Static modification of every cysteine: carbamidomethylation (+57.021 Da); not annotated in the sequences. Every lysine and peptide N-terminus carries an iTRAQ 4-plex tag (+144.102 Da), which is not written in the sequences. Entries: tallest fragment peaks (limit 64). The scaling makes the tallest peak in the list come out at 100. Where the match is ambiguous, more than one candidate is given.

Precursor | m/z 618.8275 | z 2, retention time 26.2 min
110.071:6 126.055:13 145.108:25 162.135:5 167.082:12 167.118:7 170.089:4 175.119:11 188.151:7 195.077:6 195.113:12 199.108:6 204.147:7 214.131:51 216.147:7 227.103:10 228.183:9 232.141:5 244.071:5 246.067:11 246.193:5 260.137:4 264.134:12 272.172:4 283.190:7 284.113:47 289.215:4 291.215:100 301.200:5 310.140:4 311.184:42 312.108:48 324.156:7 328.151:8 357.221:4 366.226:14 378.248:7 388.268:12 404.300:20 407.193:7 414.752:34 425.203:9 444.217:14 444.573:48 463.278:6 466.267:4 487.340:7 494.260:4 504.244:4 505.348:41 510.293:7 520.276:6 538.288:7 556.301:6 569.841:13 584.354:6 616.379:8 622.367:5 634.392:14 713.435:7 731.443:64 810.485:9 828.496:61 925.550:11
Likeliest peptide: S(ph)PPPETIK
Match probability: 80%
Competing matches: S(ph)PPPETLK - 20%
Labelled peaks for the first candidate: 291.215: y1; 404.300: y2; 505.348: y3; 634.392: y4; 731.443: y5; 366.226: y5²⁺; 828.496: y6; 414.752: y6²⁺; 925.550: y7; 463.278: y7²⁺; 312.108: b1; 487.340: y3-H2O; 616.379: y4-H2O; 713.435: y5-H2O; 357.221: y5-H2O²⁺; 810.485: y6-H2O; 311.184: b2-H3PO4; 284.113: a1; 569.841: parent-H3PO4²⁺; 167.118: internal-PP-CO; 195.113: internal-PP; 199.108: internal-PE-CO; 227.103: internal-PE; 310.140: internal-PET-H2O; 324.156: internal-PPE; 328.151: internal-PET; 425.203: internal-PPET; 538.288: internal-PPETI; 145.108: tag ion

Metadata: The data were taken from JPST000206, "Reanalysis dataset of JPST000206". In terms of species, the sample is from Homo sapiens. Proteins were digested with trypsin. Recorded on LTQ Orbitrap Velos.